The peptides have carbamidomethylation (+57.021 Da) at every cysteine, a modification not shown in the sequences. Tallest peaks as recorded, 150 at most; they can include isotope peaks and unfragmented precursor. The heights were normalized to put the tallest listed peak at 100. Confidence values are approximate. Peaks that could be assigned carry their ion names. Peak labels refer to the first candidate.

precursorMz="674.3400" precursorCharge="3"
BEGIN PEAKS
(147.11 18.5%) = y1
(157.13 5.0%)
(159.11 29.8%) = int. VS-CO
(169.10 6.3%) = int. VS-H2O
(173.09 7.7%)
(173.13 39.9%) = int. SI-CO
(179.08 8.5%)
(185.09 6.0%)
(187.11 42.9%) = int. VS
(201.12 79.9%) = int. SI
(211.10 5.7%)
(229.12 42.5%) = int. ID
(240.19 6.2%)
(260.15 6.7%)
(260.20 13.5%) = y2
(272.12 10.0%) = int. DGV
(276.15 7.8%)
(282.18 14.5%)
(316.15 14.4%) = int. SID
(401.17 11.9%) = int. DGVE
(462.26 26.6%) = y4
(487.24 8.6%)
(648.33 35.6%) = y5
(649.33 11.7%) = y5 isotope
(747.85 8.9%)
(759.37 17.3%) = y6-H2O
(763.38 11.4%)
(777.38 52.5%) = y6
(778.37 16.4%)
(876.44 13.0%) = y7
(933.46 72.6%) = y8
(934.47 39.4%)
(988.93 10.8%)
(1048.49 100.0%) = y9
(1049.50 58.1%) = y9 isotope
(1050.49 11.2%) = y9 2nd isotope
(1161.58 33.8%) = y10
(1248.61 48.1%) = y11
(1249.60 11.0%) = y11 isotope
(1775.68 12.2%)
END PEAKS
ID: [+43.0058]-QTMLRVSIDGVEWSDIK selected as M+1 (0.60) or [+43.0058]-Q[+0.9840]TMLRVSIDGVEWSDIK (0.20) or anything else (0.20)
Organism: Homo sapiens

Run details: Biological source: Homo sapiens. Recorded for this sample: material: cultured cells; fraction: HILIC fraction 12. Precursor fragmentation: HCD.